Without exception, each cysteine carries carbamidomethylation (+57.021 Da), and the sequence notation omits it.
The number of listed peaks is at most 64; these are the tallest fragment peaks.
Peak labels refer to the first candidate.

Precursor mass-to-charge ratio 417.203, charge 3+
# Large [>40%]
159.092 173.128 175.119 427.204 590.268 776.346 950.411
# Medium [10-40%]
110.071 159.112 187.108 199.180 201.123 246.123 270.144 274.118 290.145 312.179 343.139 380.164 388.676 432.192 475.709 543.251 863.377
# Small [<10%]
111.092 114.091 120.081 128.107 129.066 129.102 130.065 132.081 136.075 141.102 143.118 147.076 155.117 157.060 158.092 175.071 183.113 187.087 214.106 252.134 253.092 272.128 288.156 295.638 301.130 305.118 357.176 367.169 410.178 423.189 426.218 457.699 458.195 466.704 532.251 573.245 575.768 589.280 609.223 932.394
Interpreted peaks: 110.07 is immonium H, 136.08 is immonium Y, 147.08 is SS-CO internal, 157.06 is SS-H2O internal, 158.09 is y(1)-NH3, 159.09 is immonium W, 159.11 is a(2), 173.13 is SL-CO internal, 175.07 is SS internal, 175.12 is y(1), 183.11 is SL-H2O internal, 187.11 is b(2), 201.12 is SL internal, 214.11 is y(3)++, 246.12 is SW-CO internal, 253.09 is HD internal, 270.14 is SLS-H2O internal, 274.12 is SW internal, 288.16 is SLS internal, 290.15 is y(2), 295.64 is y(4)++, 301.13 is YH internal, 380.16 is y(5)-NH3++, 388.68 is y(5)++, 410.18 is y(3)-NH3, 423.19 is y(6)-H2O++, 427.20 is y(3), 432.19 is y(6)++, 466.70 is y(7)-H2O++, 475.71 is y(7)++, 532.25 is y(8)++, 573.25 is y(4)-NH3, 575.77 is y(9)++, 590.27 is y(4), 776.35 is y(5), 863.38 is y(6), 932.39 is y(7)-H2O, 950.41 is y(7)
Interpretation: VSLSSWYHDR
How sure: 99%
PTMs: none | Chemical formula: C56H80N16O17 | Monoisotopic mass: 1248.5887 Da | Taxon: Homo sapiens | Order taken from the database: none

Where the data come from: The sample under study is from Homo sapiens. Digest: trypsin. Note that fragmentation was by HCD.